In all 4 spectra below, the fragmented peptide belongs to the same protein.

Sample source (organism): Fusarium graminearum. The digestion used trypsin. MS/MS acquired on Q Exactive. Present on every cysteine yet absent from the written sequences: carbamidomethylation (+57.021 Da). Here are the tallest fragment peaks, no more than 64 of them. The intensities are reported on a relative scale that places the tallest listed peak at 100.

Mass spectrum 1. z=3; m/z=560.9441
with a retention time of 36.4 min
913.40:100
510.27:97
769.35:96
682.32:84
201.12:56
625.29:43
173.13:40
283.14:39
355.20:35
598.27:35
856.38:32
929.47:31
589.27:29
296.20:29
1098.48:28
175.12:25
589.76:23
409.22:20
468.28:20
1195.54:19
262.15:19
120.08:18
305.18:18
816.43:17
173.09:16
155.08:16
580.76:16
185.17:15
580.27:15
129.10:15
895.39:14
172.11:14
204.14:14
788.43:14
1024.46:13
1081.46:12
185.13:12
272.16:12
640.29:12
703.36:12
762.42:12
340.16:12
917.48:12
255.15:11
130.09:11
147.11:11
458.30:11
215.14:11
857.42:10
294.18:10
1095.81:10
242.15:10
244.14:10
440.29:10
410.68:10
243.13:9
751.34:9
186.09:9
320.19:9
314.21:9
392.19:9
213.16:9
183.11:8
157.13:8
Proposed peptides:
  LSLATPGQGSSGDTFSR [confident]
Explained peaks:
ion	m/z
y9	913.40
y4	510.27
y7	769.35
y6	682.32
b2	201.12
y5	625.29
a2	173.13
internal PGQ	283.14
y12^2	598.27
y8	856.38
y12-18^2	589.27
b3-18	296.20
y11	1098.48
y1	175.12
y12-17^2	589.76
y3	409.22
b5-18	468.28
y12	1195.54
y2	262.15
F immonium	120.08
internal AT	173.09
internal PG	155.08
y9-18	895.39
y11-17	1081.46
internal LA	185.13
internal SLA	272.16
y13-17^2	640.29
internal PGQG	340.16
y2-18	244.14
y7-18	751.34
internal GQ	186.09
b3	314.21
y3-17	392.19
b2-18	183.11
internal LA-28	157.13

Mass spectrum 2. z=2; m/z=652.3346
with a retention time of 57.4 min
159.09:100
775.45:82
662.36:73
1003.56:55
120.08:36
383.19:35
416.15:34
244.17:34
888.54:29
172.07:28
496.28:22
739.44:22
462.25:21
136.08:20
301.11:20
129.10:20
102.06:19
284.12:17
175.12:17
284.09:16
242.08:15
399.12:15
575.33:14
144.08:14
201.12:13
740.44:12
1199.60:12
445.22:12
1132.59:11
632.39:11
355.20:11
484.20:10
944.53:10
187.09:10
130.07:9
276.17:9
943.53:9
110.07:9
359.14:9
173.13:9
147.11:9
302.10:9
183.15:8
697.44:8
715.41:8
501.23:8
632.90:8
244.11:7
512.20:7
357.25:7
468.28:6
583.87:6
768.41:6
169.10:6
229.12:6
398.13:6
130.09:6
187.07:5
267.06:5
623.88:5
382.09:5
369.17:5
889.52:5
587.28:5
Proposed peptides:
  NGEDILSIWTR [confident]
Explained peaks:
ion	m/z
W immonium	159.09
y6	775.45
y5	662.36
y8	1003.56
b4	416.15
y7	888.54
b2	172.07
y3	462.25
b3	301.11
E immonium	102.06
y1	175.12
b3-17	284.09
b4-17	399.12
y4	575.33
a2	144.08
internal LS	201.12
y3-17	445.22
y9	1132.59
y2	276.17
internal LS-28	173.13
internal GED	302.10
b5-17	512.20
internal DI	229.12
b4-18	398.13
internal GE	187.07

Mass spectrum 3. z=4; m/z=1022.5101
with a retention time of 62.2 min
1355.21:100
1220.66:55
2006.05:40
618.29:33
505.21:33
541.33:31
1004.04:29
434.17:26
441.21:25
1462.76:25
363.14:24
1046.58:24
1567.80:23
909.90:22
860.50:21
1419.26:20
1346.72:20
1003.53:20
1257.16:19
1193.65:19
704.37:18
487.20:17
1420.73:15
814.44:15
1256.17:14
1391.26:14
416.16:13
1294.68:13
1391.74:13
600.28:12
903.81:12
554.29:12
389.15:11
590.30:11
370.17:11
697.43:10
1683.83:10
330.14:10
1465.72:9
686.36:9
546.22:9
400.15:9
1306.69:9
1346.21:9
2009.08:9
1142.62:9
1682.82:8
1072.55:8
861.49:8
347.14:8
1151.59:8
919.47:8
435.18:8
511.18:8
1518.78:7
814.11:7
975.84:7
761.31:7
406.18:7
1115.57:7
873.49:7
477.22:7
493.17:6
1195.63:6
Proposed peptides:
  ASGM(ox)AAISESNQSGAPTAPLSHPLIDSWTFWYRPPISK [confident]
Explained peaks:
ion	m/z
y23^2	1355.21
y20^2	1220.66
y16	2006.05
b7	618.29
b6	505.21
y5	541.33
y16^2 M+1	1004.04
b5	434.17
b6-64	441.21
y26^2	1462.76
b4	363.14
y8	1046.58
y12	1567.80
y7	860.50
y25^2	1419.26
y23-17^2	1346.72
y16^2	1003.53
y9	1193.65
b6-18	487.20
y20^3 M+1	814.44
y21^2	1256.17
b5-18	416.16
y10	1294.68
b7-18	600.28
y23^3	903.81
b7-64	554.29
internal DSW	389.15
a7	590.30
b5-64	370.17
y6	697.43
y13 M+1	1683.83
internal SNQ	330.14
y22^2	1306.69
y23-18^2	1346.21
y13	1682.82
internal GM(ox)AA	347.14
y20^3	814.11
a5	406.18
y18^2	1115.57
a6	477.22

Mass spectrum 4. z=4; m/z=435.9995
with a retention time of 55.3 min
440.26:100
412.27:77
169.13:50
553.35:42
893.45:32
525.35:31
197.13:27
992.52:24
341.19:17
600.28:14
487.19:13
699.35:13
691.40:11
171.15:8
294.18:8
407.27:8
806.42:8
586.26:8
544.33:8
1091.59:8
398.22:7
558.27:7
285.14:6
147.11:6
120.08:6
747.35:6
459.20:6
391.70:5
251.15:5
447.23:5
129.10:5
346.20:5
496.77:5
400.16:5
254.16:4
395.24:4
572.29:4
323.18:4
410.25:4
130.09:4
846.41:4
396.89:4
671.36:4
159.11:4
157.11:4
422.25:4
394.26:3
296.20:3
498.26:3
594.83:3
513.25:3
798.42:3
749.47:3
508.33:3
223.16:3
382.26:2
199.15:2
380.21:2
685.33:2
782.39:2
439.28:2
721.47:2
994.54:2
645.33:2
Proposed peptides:
  RPSVLPVVSDFHLFK [confident]
Explained peaks:
ion	m/z
b4	440.26
a4	412.27
internal PV-28	169.13
b5	553.35
y7	893.45
a5	525.35
internal PV	197.13
y8	992.52
b3	341.19
internal SDFH	487.19
y5	691.40
internal VV-28	171.15
y2	294.18
y3	407.27
y6	806.42
y4	544.33
y9	1091.59
internal FHL	398.22
internal FH	285.14
y1	147.11
F immonium	120.08
internal HL	251.15
y7^2	447.23
y1-18	129.10
y5^2	346.20
y8^2	496.77
internal DFH	400.16
b2	254.16
b3-18	323.18
y1-17	130.09
y10^3	396.89
b4-18	422.25
internal PVV	296.20
internal PVVSD	498.26
y10^2	594.83
internal DFHL	513.25
b7	749.47
internal HL-28	223.16
internal VV	199.15
a7	721.47
internal PVVSDF	645.33

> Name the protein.
Uncharacterized protein (FUG_LOCUS104012, A0A2H3G4X7, Gibberella zeae).

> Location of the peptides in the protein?
LSLATPGQGSSGDTFSR (16-32), ASGMAAISESNQSGAPTAPLSHPLIDSWTFWYRPPISK (114-151), RPSVLPVVSDFHLFK (183-197), NGEDILSIWTR (256-266).

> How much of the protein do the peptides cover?
24%, that is 81 of 338 residues.